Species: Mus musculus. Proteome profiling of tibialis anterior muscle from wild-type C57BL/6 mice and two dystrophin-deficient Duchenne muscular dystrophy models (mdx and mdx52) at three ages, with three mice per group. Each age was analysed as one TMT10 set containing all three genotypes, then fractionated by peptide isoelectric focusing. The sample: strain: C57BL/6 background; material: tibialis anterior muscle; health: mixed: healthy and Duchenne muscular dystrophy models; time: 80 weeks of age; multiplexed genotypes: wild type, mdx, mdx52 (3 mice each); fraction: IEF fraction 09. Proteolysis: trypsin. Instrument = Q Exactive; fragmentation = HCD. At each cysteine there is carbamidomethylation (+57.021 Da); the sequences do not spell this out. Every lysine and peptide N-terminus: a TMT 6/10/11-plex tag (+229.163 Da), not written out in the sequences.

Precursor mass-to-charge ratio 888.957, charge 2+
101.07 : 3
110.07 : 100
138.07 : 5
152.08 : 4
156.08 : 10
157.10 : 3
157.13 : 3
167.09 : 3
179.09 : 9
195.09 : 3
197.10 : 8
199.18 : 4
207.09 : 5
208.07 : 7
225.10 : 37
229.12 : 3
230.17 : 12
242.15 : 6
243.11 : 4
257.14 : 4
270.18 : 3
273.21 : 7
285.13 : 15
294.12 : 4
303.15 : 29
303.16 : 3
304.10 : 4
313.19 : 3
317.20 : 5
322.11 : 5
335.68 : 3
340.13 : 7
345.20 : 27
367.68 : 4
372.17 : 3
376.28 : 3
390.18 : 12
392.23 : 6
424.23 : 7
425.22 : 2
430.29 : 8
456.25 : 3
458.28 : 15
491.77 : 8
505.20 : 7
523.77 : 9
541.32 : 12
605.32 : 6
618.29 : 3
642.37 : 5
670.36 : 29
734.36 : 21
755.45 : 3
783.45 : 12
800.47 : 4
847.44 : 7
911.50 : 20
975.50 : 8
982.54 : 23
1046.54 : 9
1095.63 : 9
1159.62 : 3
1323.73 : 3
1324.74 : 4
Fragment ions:
303.15  y2
390.18  y3
505.20  y4
618.29  y5
345.20  b1
458.28  b2
605.32  b3
734.36  b4
847.44  b5
975.50  b6
1046.54  b7
1159.62  b8
285.13  y2-H2O
372.17  y3-H2O
541.32  b3-CH4SO
670.36  b4-CH4SO
783.45  b5-CH4SO
911.50  b6-CH4SO
982.54  b7-CH4SO
1095.63  b8-CH4SO
1323.73  b10-CH4SO
317.20  a1
430.29  a2
197.10  internal SH-CO
207.09  internal SH-H2O
225.10  internal SH
229.12  internal ID
242.15  internal LQ
313.19  internal LQA
322.11  internal DSH-H2O
340.13  internal DSH
101.07  imm(Q)
110.07  imm(H)
230.17  intact tag
1324.74  b10-CH4SO+i
Plausible peptides:
  DLM[Oxidation]ELQALIDSHF 99%
Elemental formula: C76[13C]4H126N17[15N]O25S
Monoisotopic mass: 1775.8967 Da
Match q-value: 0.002
Protein match: Troponin T, fast skeletal muscle (Tnnt3, Q9QZ47)
Protein's organism: Mus musculus
Neutral mass: 1775.899 Da
Cleavage: one end was not made by the enzyme